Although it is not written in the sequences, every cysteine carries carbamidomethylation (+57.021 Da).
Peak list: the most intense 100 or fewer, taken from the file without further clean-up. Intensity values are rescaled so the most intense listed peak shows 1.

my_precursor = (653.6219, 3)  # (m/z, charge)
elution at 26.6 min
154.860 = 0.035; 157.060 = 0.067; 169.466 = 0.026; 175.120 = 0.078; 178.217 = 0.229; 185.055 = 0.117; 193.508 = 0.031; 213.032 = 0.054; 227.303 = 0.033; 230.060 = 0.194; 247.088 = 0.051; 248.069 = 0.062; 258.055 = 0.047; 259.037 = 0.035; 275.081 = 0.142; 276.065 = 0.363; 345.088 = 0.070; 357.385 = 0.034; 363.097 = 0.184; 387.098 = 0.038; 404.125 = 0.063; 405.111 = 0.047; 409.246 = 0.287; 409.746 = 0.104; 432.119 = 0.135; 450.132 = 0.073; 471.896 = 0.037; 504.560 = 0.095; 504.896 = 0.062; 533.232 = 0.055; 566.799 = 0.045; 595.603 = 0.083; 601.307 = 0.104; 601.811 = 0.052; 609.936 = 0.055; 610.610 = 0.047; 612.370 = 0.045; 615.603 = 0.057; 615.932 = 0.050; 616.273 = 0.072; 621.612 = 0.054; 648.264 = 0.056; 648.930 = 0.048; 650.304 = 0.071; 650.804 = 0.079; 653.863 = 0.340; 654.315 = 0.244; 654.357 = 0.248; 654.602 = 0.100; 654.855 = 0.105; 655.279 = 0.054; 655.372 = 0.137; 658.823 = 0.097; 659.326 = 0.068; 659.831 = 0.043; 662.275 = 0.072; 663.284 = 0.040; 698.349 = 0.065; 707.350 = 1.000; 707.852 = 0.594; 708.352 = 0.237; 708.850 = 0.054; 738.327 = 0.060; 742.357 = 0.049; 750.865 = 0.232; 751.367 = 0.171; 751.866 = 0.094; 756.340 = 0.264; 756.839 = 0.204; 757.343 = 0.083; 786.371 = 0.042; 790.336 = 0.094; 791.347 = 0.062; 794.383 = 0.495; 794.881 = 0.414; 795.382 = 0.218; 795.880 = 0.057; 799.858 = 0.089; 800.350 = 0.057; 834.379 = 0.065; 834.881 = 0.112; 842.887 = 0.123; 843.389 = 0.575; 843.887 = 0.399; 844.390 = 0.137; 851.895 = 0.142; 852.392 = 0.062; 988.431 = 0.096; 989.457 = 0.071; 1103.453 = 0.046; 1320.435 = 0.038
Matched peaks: 175.120 is y(1) | 247.088 is a(2) | 258.055 is b(2)-NH3 | 275.081 is b(2) | 533.232 is y(4) | 616.273 is y(10) 2+ | 662.275 is y(5) | 663.284 is y(5) isotope | 790.336 is y(6) | 834.379 is y(14)-NH3 2+ | 834.881 is y(14)-NH3 2+ isotope | 842.887 is y(14) 2+ | 988.431 is y(8)
Candidates: {"NCPLDKENPTQEDQDR": "very likely"}
Modified residues: only the fixed ones; Molecular formula: C77H123N25O33S; Mass error: +0.1 ppm; Matched intensity: 9%; Termini: one end was not made by the enzyme

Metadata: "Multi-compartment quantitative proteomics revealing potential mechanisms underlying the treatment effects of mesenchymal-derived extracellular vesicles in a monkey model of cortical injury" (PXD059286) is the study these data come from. The material is from Macaca mulatta. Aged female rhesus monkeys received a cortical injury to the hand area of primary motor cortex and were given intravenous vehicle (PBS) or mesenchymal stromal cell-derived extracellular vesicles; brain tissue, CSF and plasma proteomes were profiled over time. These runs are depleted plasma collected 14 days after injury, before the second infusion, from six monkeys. The sample: material: depleted plasma; health: cortical injury of primary motor cortex; time: 14 days after injury (before second infusion). Proteolysis: trypsin. The measurements used Orbitrap Fusion Lumos as the mass spectrometer and HCD for fragmentation.